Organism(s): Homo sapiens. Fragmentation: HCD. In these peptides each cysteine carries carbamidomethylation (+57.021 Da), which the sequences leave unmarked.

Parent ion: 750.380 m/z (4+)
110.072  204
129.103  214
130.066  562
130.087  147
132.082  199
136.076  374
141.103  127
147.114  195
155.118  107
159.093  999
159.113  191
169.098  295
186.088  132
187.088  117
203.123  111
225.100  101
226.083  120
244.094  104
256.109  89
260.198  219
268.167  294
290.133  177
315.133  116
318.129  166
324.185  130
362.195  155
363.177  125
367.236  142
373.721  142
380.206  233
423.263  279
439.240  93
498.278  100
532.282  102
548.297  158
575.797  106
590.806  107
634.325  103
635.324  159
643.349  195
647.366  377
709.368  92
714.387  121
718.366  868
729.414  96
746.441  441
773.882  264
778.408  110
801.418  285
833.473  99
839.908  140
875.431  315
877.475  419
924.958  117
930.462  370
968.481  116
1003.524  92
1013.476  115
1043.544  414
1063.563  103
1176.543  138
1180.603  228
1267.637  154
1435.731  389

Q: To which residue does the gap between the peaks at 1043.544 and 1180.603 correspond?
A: Measured gap 137.059 versus residue mass 137.059: a match to histidine (H).

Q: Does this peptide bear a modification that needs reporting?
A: None to report.

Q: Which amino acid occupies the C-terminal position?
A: Lysine (K)

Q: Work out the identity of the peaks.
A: 147.114 [y1 +K], 260.198 [y2 +L], 423.263 [y3 +Y], 643.349 [y5 +GY], 714.387 [y6 +A], 801.418 [y7 +S], 930.462 [y8 +E], 1043.544 [y9 +L], 1180.603 [y10 +H], 590.806 [y10++], 1267.637 [y11 +S], 634.325 [y11++], 1435.731 [y13 +PA], 718.366 [y13++], 839.908 [y15++ +NE], 875.431 [y16++ +A], 924.958 [y17++ +V], 968.481 [y18++ +S], 380.206 [b3 +KNH], 548.297 [b5 +PA], 647.366 [b6 +V], 324.185 [b6++], 746.441 [b7 +V], 373.721 [b7++], 877.475 [b8 +M], 439.240 [b8++], 1063.563 [b9 +W], 532.282 [b9++], 575.797 [b10++ +S], 129.103 [y1-H2O], 130.087 [y1-NH3], 362.195 [b3-H2O], 363.177 [b3-NH3], 729.414 [b7-NH3], 773.882 [b14-NH3++], 141.103 [int. PA-CO], 169.098 [int. PA], 186.088 [int. AN], 225.100 [int. SH], 226.083 [int. NE-H2O], 244.094 [int. NE], 268.167 [int. PAV], 290.133 [int. MW-CO], 315.133 [int. ANE], 318.129 [int. MW], 367.236 [int. PAVV], 498.278 [int. PAVVM], 110.072 [H immonium], 136.076 [Y immonium], 159.093 [W immonium]

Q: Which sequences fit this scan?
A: KNHPAVVMWSVANEPASHLESAGYYLK [high]

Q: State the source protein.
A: Beta-glucuronidase (GUSB, P08236), residues 438 to 464.

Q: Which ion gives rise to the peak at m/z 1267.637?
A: The peak at m/z 1267.637 is assigned to y11, which represents the last 11 residues (SHLESAGYYLK), charge 1+.